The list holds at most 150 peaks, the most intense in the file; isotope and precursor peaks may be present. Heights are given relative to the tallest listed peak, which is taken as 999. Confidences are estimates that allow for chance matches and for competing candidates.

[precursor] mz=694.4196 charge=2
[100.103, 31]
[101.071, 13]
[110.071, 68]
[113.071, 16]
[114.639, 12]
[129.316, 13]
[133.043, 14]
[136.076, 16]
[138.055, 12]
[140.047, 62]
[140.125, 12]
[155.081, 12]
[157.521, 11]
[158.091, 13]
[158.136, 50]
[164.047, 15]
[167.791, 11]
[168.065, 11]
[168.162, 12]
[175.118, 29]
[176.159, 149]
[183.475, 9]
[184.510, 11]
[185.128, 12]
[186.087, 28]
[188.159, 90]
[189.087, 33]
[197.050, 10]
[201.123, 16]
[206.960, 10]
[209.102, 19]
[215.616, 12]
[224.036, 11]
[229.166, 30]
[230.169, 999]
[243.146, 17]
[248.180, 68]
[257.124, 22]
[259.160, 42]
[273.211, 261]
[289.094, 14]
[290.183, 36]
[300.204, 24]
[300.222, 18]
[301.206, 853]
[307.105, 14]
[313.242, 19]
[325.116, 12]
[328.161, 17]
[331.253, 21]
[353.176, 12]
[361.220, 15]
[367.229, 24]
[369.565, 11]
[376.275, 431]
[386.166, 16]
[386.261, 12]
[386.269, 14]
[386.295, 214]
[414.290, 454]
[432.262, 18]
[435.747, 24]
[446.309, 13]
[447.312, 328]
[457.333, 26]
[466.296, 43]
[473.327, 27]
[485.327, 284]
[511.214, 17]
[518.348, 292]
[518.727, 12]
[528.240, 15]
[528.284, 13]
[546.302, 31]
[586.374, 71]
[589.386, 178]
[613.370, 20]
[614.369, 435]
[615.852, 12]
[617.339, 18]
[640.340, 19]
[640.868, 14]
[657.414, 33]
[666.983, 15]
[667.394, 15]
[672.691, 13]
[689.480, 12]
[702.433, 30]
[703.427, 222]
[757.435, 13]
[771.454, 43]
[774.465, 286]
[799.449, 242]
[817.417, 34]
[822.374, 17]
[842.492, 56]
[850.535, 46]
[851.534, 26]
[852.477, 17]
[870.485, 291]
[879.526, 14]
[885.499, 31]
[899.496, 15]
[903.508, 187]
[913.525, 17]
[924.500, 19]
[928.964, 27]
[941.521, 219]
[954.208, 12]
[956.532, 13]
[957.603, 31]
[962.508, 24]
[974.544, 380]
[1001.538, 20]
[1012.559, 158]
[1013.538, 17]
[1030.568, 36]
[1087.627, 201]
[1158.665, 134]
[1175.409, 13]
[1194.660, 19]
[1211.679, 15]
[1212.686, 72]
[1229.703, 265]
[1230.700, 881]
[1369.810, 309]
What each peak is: 376.275 -> y1 +K[+229.1629]; 447.312 -> y2 +A; 518.348 -> y3 +A; 589.386 -> y4 +A; 703.427 -> y5 +N; 774.465 -> y6 +A; 903.508 -> y7 +E; 974.544 -> y8 +A; 1087.627 -> y9 +I; 301.206 -> b1 +[+229.1629]-A; 414.290 -> b2 +I; 485.327 -> b3 +A; 614.369 -> b4 +E; 799.449 -> b6 +AN; 870.485 -> b7 +A; 941.521 -> b8 +A; 1012.559 -> b9 +A; 757.435 -> y6-NH3; 885.499 -> y7-H2O; 956.532 -> y8-H2O; 667.394 -> b5-H2O; 852.477 -> b7-H2O; 924.500 -> b8-NH3; 273.211 -> a1; 386.295 -> a2; 457.333 -> a3; 586.374 -> a4; 771.454 -> a6; 842.492 -> a7; 913.525 -> a8; 158.091 -> AN-CO internal; 185.128 -> IA internal; 186.087 -> AN internal; 257.124 -> ANA internal; 328.161 -> ANAA internal; 386.166 -> AEAN internal; 230.169 -> whole tag
Best hit: [+229.1629]-AIAEANAAAK[+229.1629], probability 99%
PTMs: a TMT 6/10/11-plex tag on the N-terminus and a TMT 6/10/11-plex tag on K10 | Theoretical neutral mass: 1386.8237 Da | Intensity explained: 67% | Bonds covered: 9 of 9 | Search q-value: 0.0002 | Source protein: Uncharacterized protein (NEMVEDRAFT_v1g246930, A7SRF9) | Organism: Nematostella vectensis

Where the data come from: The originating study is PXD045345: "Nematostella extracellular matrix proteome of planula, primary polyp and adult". The origin of the sample is Nematostella vectensis. Experimental condition: material: decellularized mesoglea (extracellular matrix). Proteins were digested with trypsin. Instrument: Q Exactive.